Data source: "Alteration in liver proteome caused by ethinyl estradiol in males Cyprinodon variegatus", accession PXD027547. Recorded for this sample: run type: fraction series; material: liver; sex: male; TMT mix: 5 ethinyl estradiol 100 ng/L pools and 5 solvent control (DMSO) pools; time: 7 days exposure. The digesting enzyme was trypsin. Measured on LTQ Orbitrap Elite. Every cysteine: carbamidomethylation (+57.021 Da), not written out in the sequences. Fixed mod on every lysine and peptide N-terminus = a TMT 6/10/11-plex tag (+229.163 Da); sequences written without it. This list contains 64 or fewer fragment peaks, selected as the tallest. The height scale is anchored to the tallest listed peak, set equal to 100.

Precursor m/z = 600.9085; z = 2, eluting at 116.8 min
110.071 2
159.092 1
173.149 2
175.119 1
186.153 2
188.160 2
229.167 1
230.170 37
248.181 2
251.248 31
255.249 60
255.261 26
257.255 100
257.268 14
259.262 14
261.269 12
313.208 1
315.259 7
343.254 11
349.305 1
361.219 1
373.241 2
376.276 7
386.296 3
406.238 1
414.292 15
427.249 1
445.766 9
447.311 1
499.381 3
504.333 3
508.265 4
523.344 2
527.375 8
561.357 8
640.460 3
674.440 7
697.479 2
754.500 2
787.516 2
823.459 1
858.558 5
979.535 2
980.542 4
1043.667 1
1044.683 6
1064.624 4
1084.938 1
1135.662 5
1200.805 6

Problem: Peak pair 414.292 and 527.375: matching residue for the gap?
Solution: The match is leucine or isoleucine (L/I): gap 113.083, residue mass 113.084.

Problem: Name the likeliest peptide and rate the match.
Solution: LAILGGAK 98%

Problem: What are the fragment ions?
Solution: {"cleaved tag": 230.170, "a1": 315.259, "b1": 343.254, "y1": 376.276, "a2": 386.296, "b2": 414.292, "y2": 447.311, "a3": 499.381, "y3": 504.333, "b3": 527.375, "y4": 561.357, "b4": 640.460, "y5": 674.440, "b5": 697.479, "b6": 754.500, "y6": 787.516, "y7": 858.558, "prec": 1200.805}

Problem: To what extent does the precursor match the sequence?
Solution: Calculated m/z: 600.9076; error: +1.4 ppm.

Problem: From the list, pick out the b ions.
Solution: b1, b2, b3, b4, b5 and b6.

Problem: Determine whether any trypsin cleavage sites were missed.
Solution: Count: 0.